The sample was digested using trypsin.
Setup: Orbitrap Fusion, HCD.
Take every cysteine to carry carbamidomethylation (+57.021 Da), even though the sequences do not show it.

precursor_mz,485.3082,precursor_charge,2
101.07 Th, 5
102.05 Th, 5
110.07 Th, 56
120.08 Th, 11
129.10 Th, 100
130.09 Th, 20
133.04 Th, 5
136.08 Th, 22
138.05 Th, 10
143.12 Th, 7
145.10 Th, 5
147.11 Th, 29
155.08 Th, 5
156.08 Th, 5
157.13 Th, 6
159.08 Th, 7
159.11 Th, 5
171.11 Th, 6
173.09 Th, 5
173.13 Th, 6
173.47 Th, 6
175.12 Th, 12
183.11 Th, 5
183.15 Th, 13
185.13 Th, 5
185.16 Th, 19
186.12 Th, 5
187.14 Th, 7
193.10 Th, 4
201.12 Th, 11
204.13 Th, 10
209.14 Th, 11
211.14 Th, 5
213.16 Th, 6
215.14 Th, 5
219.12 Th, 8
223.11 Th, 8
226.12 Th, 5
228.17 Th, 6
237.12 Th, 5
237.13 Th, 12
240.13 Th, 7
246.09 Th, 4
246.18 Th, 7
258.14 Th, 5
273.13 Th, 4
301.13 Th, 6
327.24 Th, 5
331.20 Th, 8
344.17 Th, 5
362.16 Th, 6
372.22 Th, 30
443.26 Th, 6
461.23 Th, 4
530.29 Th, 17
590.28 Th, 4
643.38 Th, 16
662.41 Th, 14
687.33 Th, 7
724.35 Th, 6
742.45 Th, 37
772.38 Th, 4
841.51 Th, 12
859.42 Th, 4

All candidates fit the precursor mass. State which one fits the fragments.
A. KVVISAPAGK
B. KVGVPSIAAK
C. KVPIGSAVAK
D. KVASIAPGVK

A fits best. Tally of matched b and y ions: 10 for A, 4 for B, 4 for C and 5 for D.

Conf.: 0.99
Assignments:
129.10: y1-H2O
130.09: y1-NH3
147.11: y1
186.12: y2-H2O
204.13: y2
211.14: b2-NH3
226.12: internal PAG
228.17: b2
240.13: internal APA
258.14: y3-NH3
327.24: b3
372.22: y4
443.26: y5
530.29: y6
643.38: y7
742.45: y8
841.51: y9